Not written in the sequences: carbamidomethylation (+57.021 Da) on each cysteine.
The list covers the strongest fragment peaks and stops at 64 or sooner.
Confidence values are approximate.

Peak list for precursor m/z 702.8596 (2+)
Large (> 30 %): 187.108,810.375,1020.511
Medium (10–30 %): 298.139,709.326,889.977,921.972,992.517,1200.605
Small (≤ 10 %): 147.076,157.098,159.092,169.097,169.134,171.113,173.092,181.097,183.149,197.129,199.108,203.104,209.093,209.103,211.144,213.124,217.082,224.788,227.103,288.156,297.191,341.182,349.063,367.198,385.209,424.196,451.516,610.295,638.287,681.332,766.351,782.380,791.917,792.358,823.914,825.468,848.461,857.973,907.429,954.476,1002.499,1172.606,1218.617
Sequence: GDLSQHATPLPTPA
Conf.: firm
Runners-up: none
Modified residues: none
Monoisotopic mass: 1403.7045 Da
Bond coverage: 7 of 13
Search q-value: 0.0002
Protein: Target of Myb1 membrane trafficking protein (Tom1, O88746)
Taxon: Mus musculus
Neutral mass: 1403.705 Da
Order not fixed by the main ion series: G1-H6, P13-A14
Assignments:
187.11 → y2+
288.16 → y3+
385.21 → y4+
638.29 → b6+
709.33 → b7+
810.38 → b8+
907.43 → b9+
1020.51 → b10+
1218.62 → b12+
169.10 → y2-H2O+
367.20 → y4-H2O+
792.36 → b8-H2O+
1002.50 → b10-H2O+
1200.61 → b12-H2O+
610.30 → a6+
681.33 → a7+
782.38 → a8+
992.52 → a10+
171.11 → internal TP-CO
173.09 → internal AT
181.10 → internal TP-H2O
183.15 → internal PL-CO
199.11 → internal TP
209.10 → internal HA
211.14 → internal PL
424.20 → internal SQHA

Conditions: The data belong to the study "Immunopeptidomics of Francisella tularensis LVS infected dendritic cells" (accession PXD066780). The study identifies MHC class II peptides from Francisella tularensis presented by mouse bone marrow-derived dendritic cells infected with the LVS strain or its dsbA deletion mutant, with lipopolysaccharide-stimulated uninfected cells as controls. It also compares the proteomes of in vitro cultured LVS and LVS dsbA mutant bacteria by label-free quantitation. MHC-II (I-Ab) complexes were immunoprecipitated with Y-3P antibody, acid-eluted and cleaned by SCX and C18 solid-phase extraction. Bacterial pellets were lysed in SDC and digested with Lys-C/trypsin. Nano-LC C18 reversed phase with positive-mode HCD DDA on a Q Exactive. The workflow contained no protease digestion step. Acquisition instrument: Q Exactive.